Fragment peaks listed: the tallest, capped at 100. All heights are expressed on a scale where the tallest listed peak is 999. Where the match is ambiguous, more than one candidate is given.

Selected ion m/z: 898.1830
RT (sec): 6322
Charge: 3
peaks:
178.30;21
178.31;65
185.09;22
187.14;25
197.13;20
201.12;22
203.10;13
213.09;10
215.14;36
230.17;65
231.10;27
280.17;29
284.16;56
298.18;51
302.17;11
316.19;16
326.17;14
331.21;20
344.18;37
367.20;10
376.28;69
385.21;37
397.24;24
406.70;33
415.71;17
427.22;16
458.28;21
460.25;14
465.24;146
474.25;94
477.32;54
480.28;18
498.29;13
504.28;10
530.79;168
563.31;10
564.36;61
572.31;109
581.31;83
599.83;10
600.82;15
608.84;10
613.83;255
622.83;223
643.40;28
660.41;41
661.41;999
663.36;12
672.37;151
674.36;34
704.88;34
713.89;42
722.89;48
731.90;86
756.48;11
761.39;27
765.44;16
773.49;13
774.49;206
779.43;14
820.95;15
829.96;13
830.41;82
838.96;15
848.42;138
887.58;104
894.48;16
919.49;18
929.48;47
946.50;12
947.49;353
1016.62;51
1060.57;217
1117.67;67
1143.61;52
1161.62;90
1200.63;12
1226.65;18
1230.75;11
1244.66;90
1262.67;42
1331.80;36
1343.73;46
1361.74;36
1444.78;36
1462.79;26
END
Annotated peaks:
y1	376.28
y2	477.32
y3	564.36
y4	661.41
y4++	331.21
y5	774.49
y6	887.58
y7	1016.62
y8	1117.67
y9	1230.75
y10	1331.80
b2	458.28
b4	674.36
b5	761.39
b6	848.42
b7	947.49
b8	1060.57
b9	1161.62
b10	1262.67
b11	1361.74
b12	1462.79
y4-H2O	643.40
y5-H2O	756.48
b6-H2O	830.41
b7-H2O	929.48
b9-H2O	1143.61
b10-H2O	1244.66
b11-H2O	1343.73
b12-H2O	1444.78
a7	919.49
PS internal	185.09
LT-CO internal	187.14
LT-H2O internal	197.13
TV internal	201.12
TT internal	203.10
TE-H2O internal	213.09
LT internal	215.14
TE internal	231.10
LPS-H2O internal	280.17
TTV-H2O internal	284.16
LPS internal	298.18
TTV internal	302.17
LTT internal	316.19
LTE-H2O internal	326.17
LTE internal	344.18
tag ion	230.17
Candidate: [TMT6plex]-IDTDSSVLTTVTLTEILPSTK[TMT6plex]
How sure: secure, 99%
Not ruled out: nothing close
Modifications: a TMT 6/10/11-plex tag on the N-terminus and a TMT 6/10/11-plex tag on K21; Molecular formula: C113[13C]8H208N24[15N]2O41; Precursor mass error: +2.7 ppm; Matched intensity: 64%; Cleavages seen: 18 of 20; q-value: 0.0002; Order not fixed by the main ion series: I1-D2, T3-D4

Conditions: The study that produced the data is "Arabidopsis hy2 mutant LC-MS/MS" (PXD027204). Organism(s): Arabidopsis thaliana. Sample conditions: strain: Col-4; material: seedlings; genotype: wild type; medium: half-strength Murashige and Skoog, 1% sucrose, agar; fraction: 5. Digestion protease: trypsin. Instrument: Orbitrap Fusion Lumos (fragmentation by HCD).